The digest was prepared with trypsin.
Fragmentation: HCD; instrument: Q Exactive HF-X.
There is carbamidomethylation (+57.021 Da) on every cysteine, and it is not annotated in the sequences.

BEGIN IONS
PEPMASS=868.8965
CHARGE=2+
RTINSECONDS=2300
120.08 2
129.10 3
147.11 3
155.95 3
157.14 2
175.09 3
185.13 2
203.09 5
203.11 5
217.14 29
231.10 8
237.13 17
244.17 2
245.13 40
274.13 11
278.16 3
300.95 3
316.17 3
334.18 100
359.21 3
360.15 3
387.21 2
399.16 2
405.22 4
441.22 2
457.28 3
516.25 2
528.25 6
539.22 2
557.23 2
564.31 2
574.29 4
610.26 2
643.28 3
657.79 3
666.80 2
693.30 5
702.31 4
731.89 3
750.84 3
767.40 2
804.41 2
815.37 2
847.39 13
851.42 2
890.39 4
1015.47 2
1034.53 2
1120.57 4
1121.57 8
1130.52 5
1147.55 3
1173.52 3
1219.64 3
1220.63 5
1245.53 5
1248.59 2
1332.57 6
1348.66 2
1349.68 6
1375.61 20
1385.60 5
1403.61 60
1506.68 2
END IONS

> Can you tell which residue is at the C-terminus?
A = alanine.

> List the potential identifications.
TEEETTRPADDSAPFA 99%

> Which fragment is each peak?
120.08 (imm F); 203.11 (a2); 217.14 (internal PF-CO); 231.10 (b2); 237.13 (y2); 245.13 (internal PF); 316.17 (y3-H2O); 334.18 (y3); 360.15 (b3); 387.21 (y4-H2O); 399.16 (internal PADD); 405.22 (y4); 557.23 (internal PADDSA); 657.79 (b12-H2O++); 666.80 (b12++); 693.30 (b13-H2O++); 702.31 (b13++); 750.84 (b14++); 815.37 (b15-H2O++); 847.39 (b7); 890.39 (y9); 1015.47 (b9); 1130.52 (b10); 1147.55 (y11); 1245.53 (b11); 1248.59 (y12); 1332.57 (b12); 1375.61 (a13); 1385.60 (b13-H2O); 1403.61 (b13); 1506.68 (y14)

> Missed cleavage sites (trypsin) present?
None present.